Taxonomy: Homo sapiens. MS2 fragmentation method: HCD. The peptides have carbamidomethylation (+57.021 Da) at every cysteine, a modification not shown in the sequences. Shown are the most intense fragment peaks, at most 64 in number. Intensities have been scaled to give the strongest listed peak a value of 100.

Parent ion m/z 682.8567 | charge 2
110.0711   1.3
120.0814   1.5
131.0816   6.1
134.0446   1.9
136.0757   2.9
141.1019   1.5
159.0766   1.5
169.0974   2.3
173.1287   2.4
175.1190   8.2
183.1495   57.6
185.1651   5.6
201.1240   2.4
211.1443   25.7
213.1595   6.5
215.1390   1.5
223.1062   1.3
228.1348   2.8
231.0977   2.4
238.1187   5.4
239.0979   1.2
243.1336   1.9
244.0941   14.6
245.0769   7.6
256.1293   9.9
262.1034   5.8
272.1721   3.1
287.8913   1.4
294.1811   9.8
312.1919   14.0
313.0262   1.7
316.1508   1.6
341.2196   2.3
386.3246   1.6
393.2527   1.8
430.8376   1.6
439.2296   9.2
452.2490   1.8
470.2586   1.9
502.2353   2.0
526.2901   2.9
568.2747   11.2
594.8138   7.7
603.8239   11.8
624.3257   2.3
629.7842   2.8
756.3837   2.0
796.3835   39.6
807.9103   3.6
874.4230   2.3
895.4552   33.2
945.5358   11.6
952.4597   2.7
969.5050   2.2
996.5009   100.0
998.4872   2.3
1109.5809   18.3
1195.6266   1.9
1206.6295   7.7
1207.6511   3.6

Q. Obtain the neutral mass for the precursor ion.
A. 1363.699 Da, the result of (m/z minus 1.00728) times 2.

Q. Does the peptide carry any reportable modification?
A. No, nothing to report.

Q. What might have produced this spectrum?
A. SAPITVDIEYTR (confidence 99%)

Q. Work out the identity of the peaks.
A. a2 at 131.0816 | Y immonium at 136.0757 | internal-AP-CO at 141.1019 | b2 at 159.0766 | internal-AP at 169.0974 | internal-TV-CO at 173.1287 | y1 at 175.1190 | internal-PI-CO at 183.1495 | internal-TV at 201.1240 | internal-PI at 211.1443 | internal-IT at 215.1390 | a3 at 228.1348 | b3-H2O at 238.1187 | internal-IE at 243.1336 | b3 at 256.1293 | internal-PIT-H2O at 294.1811 | internal-PIT at 312.1919 | internal-TVD at 316.1508 | y3 at 439.2296 | b5-H2O at 452.2490 | b5 at 470.2586 | internal-PITVD at 526.2901 | y4 at 568.2747 | y10-H2O^2+ at 594.8138 | y10^2+ at 603.8239 | y6 at 796.3835 | y7 at 895.4552 | y8 at 996.5009 | y9 at 1109.5809 | y10 at 1206.6295

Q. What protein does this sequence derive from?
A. DNA-directed RNA polymerase III subunit RPC2 (POLR3B, Q9NW08), residues 110 to 121.

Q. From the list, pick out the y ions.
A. y1, y3, y4, y6, y7, y8, y9 and y10.